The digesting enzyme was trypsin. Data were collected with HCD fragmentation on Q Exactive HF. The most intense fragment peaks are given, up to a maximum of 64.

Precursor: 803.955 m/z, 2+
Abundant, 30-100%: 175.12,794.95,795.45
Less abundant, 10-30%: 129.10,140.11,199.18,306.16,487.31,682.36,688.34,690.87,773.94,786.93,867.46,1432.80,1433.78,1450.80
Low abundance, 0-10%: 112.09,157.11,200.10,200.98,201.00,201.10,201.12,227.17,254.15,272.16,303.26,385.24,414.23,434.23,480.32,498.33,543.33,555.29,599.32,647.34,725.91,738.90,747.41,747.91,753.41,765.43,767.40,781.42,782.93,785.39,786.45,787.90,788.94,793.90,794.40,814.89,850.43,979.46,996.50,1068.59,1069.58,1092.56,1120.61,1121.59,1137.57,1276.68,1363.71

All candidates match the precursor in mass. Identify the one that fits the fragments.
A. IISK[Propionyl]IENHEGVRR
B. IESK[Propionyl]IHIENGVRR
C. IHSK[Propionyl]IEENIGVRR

Candidate A. Tally of matched b and y ions: 15 for A, 6 for B and 6 for C.

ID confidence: 90%
Peak labels: imm. R-NH3 at 112.09, y1-H2O at 157.11, y1 at 175.12, a2 at 199.18, IS internal at 201.12, b2 at 227.17, SK[Propionyl]-H2O internal at 254.15, SK[Propionyl] internal at 272.16, ISK[Propionyl] internal at 385.24, y7++ at 434.23, b4-H2O at 480.32, y4 at 487.31, b4 at 498.33, y9++ at 555.29, y5-NH3 at 599.32, y10++ at 647.34, y11-NH3++ at 682.36, y11++ at 690.87, y12-NH3++ at 738.90, y12++ at 747.41, y12++ isotope at 747.91, y6 at 753.41, precursor-H2O++ at 794.95, precursor-NH3++ at 795.45, y7-NH3 at 850.43, y7 at 867.46, y8-NH3 at 979.46, y8 at 996.50, y9-NH3 at 1092.56, b9 at 1120.61, b11 at 1276.68, y11-NH3 at 1363.71, b12 at 1432.80